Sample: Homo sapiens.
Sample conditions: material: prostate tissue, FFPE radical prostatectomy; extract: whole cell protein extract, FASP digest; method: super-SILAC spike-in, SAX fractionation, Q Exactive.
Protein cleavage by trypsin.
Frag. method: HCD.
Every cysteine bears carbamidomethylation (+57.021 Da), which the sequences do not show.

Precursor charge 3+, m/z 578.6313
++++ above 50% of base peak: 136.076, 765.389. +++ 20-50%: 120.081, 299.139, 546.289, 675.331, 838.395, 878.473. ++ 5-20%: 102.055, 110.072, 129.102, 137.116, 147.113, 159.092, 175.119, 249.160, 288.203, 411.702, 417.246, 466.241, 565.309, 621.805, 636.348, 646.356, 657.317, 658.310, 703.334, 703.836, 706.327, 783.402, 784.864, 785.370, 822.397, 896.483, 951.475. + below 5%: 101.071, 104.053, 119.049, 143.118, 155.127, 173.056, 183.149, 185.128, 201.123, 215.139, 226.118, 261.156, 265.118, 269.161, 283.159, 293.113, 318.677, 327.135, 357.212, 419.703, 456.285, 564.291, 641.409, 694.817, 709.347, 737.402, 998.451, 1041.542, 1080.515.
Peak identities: 175.12 -> y(1), 288.20 -> y(2), 417.25 -> y(3), 546.29 -> y(4), 675.33 -> y(5), 838.40 -> y(6), 419.70 -> y(6)(2+), 951.48 -> y(7), 1080.52 -> y(8), 783.40 -> b(7), 896.48 -> b(8), 657.32 -> y(5)-H2O, 658.31 -> y(5)-NH3, 466.24 -> b(4)-H2O, 565.31 -> b(5)-H2O, 283.16 -> b(5)-H2O(2+), 636.35 -> b(6)-H2O, 318.68 -> b(6)-H2O(2+), 765.39 -> b(7)-H2O, 878.47 -> b(8)-H2O, 1041.54 -> b(9)-H2O, 102.06 -> a(1), 265.12 -> internal YE-CO, 293.11 -> internal YE, 136.08 -> Y immonium
Candidates:
  EPTRVAELYEEELR [99%]
Theoretical neutral mass: 1732.8632 Da | Observed mass: 1732.872 Da | Order not fixed by the main ion series: E1-A6